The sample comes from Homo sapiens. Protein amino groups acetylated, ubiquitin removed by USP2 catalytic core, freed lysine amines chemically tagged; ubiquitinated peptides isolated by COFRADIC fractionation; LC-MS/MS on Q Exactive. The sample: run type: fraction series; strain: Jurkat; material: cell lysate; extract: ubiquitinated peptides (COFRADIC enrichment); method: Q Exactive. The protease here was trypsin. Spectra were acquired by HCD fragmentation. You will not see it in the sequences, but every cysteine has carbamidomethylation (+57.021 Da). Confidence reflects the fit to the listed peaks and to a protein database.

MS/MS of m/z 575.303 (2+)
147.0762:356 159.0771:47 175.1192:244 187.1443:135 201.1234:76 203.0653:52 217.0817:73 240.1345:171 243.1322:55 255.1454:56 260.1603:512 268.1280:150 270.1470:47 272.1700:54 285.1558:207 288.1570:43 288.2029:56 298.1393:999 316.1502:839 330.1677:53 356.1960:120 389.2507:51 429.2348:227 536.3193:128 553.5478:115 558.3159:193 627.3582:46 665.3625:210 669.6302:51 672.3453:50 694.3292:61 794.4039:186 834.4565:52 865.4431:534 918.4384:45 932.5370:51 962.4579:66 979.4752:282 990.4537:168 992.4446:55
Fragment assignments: 175.1192 y1 +R, 288.2029 y2 +L, 389.2507 y3 +T, 536.3193 y4 +F, 665.3625 y5 +E, 794.4039 y6 +E, 865.4431 y7 +A, 285.1558 b2 +[Acetyl]-KN, 356.1960 b3 +A, 962.4579 y8-NH3, 268.1280 b2-NH3
Plausible peptides:
* [Acetyl]-KNAEEFTLR 0.90
Mods: acetylation on the N-terminus | Theoretical neutral mass: 1148.5826 Da | Intensity explained: 28% | Bond coverage: 7 of 8 | Taxon: Homo sapiens | Order not shown by the fragments: K1-N2